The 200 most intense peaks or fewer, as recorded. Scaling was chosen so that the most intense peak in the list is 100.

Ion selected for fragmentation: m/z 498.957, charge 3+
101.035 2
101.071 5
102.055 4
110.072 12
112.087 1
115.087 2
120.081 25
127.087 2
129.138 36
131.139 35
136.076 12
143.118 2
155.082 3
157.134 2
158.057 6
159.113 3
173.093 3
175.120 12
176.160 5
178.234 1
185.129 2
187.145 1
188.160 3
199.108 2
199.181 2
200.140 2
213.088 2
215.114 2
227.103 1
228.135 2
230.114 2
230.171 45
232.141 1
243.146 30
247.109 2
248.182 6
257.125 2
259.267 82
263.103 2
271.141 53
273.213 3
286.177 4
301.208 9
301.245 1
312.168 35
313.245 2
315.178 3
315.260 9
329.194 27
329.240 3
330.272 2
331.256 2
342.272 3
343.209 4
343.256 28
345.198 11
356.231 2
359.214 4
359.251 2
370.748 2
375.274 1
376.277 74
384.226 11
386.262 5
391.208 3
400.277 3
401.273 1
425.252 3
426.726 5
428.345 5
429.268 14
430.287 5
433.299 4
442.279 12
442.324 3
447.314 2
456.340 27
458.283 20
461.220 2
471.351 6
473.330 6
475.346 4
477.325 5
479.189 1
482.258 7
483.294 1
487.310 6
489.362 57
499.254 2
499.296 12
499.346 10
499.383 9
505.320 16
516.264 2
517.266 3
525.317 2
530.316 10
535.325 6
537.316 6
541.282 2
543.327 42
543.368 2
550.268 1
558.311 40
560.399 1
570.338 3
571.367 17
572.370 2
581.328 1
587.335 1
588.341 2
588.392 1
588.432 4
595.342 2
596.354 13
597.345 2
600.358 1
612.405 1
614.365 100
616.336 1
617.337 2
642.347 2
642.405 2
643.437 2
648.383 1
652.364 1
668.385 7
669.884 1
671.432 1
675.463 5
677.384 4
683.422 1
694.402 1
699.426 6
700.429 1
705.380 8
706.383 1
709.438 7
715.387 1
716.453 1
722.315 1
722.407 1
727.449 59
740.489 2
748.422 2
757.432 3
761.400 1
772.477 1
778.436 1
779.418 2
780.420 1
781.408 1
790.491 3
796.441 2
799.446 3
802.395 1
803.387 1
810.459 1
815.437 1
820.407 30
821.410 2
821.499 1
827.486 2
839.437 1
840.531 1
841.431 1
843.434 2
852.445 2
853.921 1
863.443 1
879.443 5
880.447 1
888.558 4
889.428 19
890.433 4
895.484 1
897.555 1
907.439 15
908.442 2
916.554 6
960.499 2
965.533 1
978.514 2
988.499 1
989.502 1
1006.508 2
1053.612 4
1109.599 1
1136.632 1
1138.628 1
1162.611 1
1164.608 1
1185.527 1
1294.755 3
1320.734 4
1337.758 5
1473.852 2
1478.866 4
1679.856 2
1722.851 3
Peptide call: (+229.16)-AQEFDSVIK(+229.16)
Match confidence: 99%
Lower-ranked matches: none
Modified residues: a TMT 6/10/11-plex tag on the N-terminus and a TMT 6/10/11-plex tag on K9
Formula: C62[13C]8H113N13[15N]2O20
Monoisotopic mass: 1493.8495 Da
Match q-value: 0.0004
Source protein: Aspartate ammonia-lyase (ansB, P26899)
Precursor neutral mass: 1493.849 Da
Order not shown by the fragments: none
Peak labels:
- y1 +K(+229.16), 376.277
- y2 +I, 489.362
- y3 +V, 588.432
- y4 +S, 675.463
- y5 +D, 790.491
- b1 +(+229.16)-A, 301.208
- b2 +Q, 429.268
- b3 +E, 558.311
- b4 +F, 705.380
- b5 +D, 820.407
- b6 +S, 907.439
- b7 +V, 1006.508
- y1-NH3, 359.251
- y2-H2O, 471.351
- y5-H2O, 772.477
- b3-NH3, 541.282
- b5-H2O, 802.395
- b5-NH3, 803.387
- b6-H2O, 889.428
- b7-H2O, 988.499
- a1, 273.213
- a2, 401.273
- a3, 530.316
- a4, 677.384
- a6, 879.443
- a7, 978.514
- imm Q, 101.071
- imm E, 102.055
- imm F, 120.081
- tag ion, 230.171
- reporter ion, 129.138
- reporter ion, 131.139
- b4 M+1, 706.383
- b5 M+1, 821.410
- a6 M+1, 880.447
- b6-H2O M+1, 890.433
- b6 M+1, 908.442
- b7-H2O M+1, 989.502

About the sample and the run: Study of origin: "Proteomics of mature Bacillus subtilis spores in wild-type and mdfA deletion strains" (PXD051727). Derived from Bacillus subtilis PY79. Recorded for this sample: strain: PY79; material: mature spores; extract: high pH reversed-phase peptide fraction; fraction: 3. Protease used: trypsin. Run on Orbitrap Fusion.